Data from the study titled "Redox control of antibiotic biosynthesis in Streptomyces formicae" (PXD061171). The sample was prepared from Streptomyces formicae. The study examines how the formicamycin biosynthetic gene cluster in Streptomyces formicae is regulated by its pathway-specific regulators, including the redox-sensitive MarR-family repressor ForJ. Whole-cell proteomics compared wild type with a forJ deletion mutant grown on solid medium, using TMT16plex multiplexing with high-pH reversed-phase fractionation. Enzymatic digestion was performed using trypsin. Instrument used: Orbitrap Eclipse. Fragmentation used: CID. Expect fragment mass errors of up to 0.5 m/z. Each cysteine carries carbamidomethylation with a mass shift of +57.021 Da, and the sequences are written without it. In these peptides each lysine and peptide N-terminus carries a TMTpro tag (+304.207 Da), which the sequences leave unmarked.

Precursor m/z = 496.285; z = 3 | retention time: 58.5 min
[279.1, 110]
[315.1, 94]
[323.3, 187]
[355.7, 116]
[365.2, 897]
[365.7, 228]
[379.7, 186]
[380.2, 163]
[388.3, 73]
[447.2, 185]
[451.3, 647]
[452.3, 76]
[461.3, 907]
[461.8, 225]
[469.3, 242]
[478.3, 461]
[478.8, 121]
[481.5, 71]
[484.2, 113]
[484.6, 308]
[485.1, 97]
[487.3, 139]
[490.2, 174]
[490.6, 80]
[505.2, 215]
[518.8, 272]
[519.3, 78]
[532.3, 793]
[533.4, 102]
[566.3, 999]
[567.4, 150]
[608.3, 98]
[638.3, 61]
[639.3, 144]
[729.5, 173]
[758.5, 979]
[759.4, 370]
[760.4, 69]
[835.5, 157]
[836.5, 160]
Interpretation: NLPEYDK 0.99
Chemical formula: C55[13C]14H109N11[15N]4O20
Theoretical neutral mass: 1485.8324 Da
Bonds covered: 4 of 6
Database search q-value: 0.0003
Observed mass: 1485.833 Da
Residues whose order the peaks leave open: N1-L2, P3-E4
Fragment assignments: 365.2 is y3^2, 379.7 is b4^2, 451.3 is y1, 461.3 is b5^2, 469.3 is y5-18^2, 478.3 is y5^2, 490.6 is p-18^3, 518.8 is b6^2, 532.3 is b2, 533.4 is b2 iso1, 566.3 is y2, 567.4 is y2 iso1, 729.5 is y3, 758.5 is b4, 759.4 is b4 iso1